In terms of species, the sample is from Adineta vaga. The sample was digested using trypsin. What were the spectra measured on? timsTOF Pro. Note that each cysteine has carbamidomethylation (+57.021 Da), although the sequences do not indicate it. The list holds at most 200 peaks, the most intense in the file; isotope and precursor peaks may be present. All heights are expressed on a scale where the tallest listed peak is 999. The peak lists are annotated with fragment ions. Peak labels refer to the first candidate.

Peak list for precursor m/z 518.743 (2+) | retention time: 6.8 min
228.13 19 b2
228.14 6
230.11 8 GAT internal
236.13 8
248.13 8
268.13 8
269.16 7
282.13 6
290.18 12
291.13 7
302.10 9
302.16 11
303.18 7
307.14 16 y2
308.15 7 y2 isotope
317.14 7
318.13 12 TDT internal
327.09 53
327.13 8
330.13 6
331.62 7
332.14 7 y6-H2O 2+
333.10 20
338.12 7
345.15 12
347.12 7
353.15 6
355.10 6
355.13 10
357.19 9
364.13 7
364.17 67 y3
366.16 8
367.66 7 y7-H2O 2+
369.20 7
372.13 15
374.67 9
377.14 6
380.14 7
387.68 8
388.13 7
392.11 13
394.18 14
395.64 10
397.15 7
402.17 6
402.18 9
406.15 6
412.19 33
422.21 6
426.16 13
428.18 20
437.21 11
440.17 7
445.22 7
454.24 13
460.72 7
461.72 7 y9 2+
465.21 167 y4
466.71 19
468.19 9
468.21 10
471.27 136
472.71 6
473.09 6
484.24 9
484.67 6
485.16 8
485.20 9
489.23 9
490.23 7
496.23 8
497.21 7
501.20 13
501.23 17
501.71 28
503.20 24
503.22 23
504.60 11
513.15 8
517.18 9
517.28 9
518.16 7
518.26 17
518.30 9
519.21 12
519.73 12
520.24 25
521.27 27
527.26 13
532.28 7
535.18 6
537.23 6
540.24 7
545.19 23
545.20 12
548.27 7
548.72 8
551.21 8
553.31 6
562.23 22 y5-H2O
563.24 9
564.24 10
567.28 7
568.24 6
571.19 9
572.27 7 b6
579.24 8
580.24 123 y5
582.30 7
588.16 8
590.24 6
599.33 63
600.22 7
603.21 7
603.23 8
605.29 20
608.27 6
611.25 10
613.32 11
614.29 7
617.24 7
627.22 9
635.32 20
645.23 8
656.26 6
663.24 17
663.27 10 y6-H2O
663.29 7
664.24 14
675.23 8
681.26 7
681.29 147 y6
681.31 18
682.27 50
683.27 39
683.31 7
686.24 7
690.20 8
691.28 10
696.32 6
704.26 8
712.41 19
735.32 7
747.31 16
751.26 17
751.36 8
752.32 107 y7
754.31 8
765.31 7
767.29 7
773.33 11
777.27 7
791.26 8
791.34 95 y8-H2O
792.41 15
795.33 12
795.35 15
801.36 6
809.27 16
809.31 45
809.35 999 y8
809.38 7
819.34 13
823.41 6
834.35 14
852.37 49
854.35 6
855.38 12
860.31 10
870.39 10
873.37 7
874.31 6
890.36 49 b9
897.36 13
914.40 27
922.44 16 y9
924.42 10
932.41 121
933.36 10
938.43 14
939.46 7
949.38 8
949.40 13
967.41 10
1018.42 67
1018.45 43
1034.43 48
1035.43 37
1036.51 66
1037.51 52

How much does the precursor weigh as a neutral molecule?
In daltons, 1035.471, from (m/z − 1.00728) × 2.

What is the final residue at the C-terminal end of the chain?
It is lysine (K).

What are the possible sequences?
NIGATDTGCK
P(correct): 99%

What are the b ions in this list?
b2, b6 and b9.